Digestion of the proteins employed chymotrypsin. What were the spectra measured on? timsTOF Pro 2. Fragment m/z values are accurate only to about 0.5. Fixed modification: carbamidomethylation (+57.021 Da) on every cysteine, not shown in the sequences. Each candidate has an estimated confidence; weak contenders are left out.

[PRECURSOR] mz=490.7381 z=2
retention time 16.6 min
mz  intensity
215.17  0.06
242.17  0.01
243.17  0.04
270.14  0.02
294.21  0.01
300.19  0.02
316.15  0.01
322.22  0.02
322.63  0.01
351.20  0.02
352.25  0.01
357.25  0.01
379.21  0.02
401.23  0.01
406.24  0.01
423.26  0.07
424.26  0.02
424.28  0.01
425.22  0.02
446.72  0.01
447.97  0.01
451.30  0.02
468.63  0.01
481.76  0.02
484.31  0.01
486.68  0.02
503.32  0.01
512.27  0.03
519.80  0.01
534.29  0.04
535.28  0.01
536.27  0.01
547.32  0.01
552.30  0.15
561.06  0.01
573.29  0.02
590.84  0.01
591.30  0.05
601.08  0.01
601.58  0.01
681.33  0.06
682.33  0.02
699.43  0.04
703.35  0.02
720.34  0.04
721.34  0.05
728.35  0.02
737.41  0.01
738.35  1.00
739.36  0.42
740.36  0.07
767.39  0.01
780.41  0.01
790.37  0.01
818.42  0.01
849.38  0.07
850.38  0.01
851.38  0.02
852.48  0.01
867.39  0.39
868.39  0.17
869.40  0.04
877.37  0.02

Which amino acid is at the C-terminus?
That is phenylalanine (F).

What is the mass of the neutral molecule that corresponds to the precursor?
979.462 Da; that is (m/z − 1.00728) times 2.

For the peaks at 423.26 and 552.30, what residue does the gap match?
Peak-to-peak difference 129.04; matches glutamate (E), residue mass 129.04.

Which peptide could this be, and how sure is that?
LEGEETRF (confident, 99%)

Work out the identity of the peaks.
423.26 -> y3+, 552.30 -> y4+, 681.33 -> y5+, 738.35 -> y6+, 867.39 -> y7+, 243.17 -> b2+, 300.19 -> b3+, 534.29 -> y4-H2O+, 720.34 -> y6-H2O+, 721.34 -> y6-NH3+, 849.38 -> y7-H2O+, 215.17 -> a2+, 481.76 -> prec-H2O++, 424.26 -> y3+ 13C, 682.33 -> y5+ 13C, 739.36 -> y6+ 13C, 868.39 -> y7+ 13C

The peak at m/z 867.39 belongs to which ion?
Assignment for m/z 867.39: y7+, i.e. the last 7 residues (EGEETRF), charge 1+.